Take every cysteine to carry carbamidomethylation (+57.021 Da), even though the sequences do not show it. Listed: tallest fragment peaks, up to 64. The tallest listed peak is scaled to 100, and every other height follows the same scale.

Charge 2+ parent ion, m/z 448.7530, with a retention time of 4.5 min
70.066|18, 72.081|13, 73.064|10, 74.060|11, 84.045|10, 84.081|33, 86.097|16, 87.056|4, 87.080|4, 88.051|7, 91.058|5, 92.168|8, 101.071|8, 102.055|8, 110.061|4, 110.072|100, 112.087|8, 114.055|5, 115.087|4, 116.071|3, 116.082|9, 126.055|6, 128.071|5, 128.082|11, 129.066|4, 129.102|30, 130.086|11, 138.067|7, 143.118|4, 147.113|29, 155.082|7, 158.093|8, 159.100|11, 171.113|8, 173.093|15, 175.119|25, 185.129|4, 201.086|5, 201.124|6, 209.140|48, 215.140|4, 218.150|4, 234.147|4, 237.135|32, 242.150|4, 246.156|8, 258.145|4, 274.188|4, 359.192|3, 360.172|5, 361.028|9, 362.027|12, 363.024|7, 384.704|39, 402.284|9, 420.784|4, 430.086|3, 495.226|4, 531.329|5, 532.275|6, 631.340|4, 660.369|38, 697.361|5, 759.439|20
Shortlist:
1. HVEEVRK - 99%
Modified residues: none; Molecular formula: C38H65N13O12; Precursor mass error: +4.3 ppm; Share of listed intensity explained: 52%; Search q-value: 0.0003; Measured neutral mass: 895.491 Da; Order not shown by the fragments: V5-R6
Fragment ions:
70.066|18 [n/a], 72.081|13 [Imm-V], 73.064|10 [n/a], 74.060|11 [n/a], 84.045|10 [Imm-E-H2O], 84.081|33 [Imm-K-NH3], 86.097|16 [n/a], 87.056|4 [n/a], 87.080|4 [n/a], 88.051|7 [n/a], 91.058|5 [n/a], 92.168|8 [n/a], 101.071|8 [n/a], 102.055|8 [Imm-E], 110.061|4 [n/a], 110.072|100 [Imm-H], 112.087|8 [Imm-R-NH3], 114.055|5 [n/a], 115.087|4 [n/a], 116.071|3 [n/a], 116.082|9 [n/a], 126.055|6 [n/a], 128.071|5 [n/a], 128.082|11 [n/a], 129.066|4 [n/a], 129.102|30 [y1-H2O], 130.086|11 [y1-NH3], 138.067|7 [n/a], 143.118|4 [n/a], 147.113|29 [y1], 155.082|7 [n/a], 158.093|8 [n/a], 159.100|11 [n/a], 171.113|8 [n/a], 173.093|15 [n/a], 175.119|25 [n/a], 185.129|4 [n/a], 201.086|5 [n/a], 201.124|6 [n/a], 209.140|48 [a2], 215.140|4 [n/a], 218.150|4 [n/a], 234.147|4 [n/a], 237.135|32 [b2], 242.150|4 [n/a], 246.156|8 [n/a], 258.145|4 [n/a], 274.188|4 [n/a], 359.192|3 [n/a], 360.172|5 [n/a], 361.028|9 [n/a], 362.027|12 [n/a], 363.024|7 [n/a], 384.704|39 [n/a], 402.284|9 [y3], 420.784|4 [n/a], 430.086|3 [n/a], 495.226|4 [b4], 531.329|5 [y4], 532.275|6 [n/a], 631.340|4 [n/a], 660.369|38 [y5], 697.361|5 [n/a], 759.439|20 [y6]

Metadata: Species: Mus musculus. Experimental condition: material: brain tryptic digest; dose: 100 ng peptide injected. Proteins were proteolysed with trypsin. MS2 spectra: HCD, acquired on Q Exactive.